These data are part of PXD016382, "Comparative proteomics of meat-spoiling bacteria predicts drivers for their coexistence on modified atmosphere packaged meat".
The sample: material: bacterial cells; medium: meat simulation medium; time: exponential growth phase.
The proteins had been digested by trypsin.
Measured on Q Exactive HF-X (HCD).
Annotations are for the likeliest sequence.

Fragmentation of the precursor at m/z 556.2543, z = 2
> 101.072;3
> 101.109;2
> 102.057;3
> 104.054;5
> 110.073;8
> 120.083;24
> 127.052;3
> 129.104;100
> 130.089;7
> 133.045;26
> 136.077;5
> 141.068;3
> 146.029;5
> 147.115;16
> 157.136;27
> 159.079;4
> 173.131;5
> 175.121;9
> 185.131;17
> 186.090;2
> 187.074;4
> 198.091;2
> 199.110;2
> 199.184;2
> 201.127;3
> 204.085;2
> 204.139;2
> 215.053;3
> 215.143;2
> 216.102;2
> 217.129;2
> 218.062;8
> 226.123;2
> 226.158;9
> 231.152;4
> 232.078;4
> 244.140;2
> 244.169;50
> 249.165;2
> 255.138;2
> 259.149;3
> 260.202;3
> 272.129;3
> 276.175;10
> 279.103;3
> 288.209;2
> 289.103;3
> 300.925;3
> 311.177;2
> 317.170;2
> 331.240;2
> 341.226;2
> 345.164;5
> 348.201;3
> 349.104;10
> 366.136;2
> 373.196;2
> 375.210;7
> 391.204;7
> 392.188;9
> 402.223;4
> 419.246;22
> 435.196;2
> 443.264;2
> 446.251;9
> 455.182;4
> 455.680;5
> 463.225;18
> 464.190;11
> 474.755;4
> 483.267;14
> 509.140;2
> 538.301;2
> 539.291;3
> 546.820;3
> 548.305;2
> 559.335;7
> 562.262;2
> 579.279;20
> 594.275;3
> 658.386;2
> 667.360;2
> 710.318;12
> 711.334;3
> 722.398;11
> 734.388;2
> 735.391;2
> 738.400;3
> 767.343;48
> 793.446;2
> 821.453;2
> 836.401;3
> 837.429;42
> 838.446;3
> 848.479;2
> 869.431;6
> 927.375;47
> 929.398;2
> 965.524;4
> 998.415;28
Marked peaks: {"175.121": "y1", "419.246": "y3", "579.279": "y4", "710.318": "y5", "767.343": "y6", "927.375": "y7", "464.190": "y7^2", "998.415": "y8", "185.131": "b2", "345.164": "b3", "402.223": "y3-NH3", "455.680": "y7-NH3^2", "157.136": "a2", "317.170": "a3", "289.103": "int. AC[+57.0215]G", "349.104": "int. C[+57.0215]GM", "509.140": "int. C[+57.0215]GMC[+57.0215]", "104.054": "Imm-M", "120.083": "Imm-F", "133.045": "Imm-C(cam)"}
Putative peptide: IAC[+57.0215]GMC[+57.0215]PFR (firm)
Modified residues: carbamidomethylation on C3 and carbamidomethylation on C6 | Calculated monoisotopic mass: 1110.4773 Da | Matched intensity: 39% | Bond coverage: 7 of 8 | Residues the ladder does not order: P7-F8
Probably co-isolated: FKDYIAMPK [z=2] - y1 147.115, y2 244.169, b2 276.175, y3 375.210, b3 391.204, y4 446.251, y5 559.335, y6 722.398, y7 837.429, b7 869.431, y8 965.524